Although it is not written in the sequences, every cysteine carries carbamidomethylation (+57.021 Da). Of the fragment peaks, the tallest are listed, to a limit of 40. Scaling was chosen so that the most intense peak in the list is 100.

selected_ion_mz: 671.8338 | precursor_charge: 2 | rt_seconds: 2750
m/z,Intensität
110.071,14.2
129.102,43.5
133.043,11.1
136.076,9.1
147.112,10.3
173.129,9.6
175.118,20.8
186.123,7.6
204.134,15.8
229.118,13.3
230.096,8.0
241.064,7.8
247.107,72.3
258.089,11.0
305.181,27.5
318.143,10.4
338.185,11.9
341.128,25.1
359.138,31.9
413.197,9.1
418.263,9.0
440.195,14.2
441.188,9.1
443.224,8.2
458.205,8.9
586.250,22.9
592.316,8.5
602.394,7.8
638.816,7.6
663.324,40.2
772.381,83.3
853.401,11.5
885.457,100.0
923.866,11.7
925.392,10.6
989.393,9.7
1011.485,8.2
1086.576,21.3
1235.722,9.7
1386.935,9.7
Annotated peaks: imm(H) at 110.071, y_1-H2O at 129.102, a_1 at 133.043, y_1 at 147.112, y_2-H2O at 186.123, y_2 at 204.134, a_2 at 230.096, b_2 at 258.089, y_3 at 305.181, b_3-H2O at 341.128, b_3 at 359.138, y_4 at 418.263, b_4-H2O at 440.195, b_4 at 458.205, prec-NH3++ at 663.324, y_7 at 772.381, y_8 at 885.457, b_8 at 925.392
Ranking: {"CPTVIGCHLTGK": "99%"}
Modifications: only the fixed ones
Monoisotopic mass: 1341.6533 Da
Matched intensity: 60%
Bonds covered: 8 of 11
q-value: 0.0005

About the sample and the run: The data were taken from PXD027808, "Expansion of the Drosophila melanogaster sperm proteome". Source species: Drosophila melanogaster. Cleaved with trypsin. The instrument in this experiment was Q Exactive.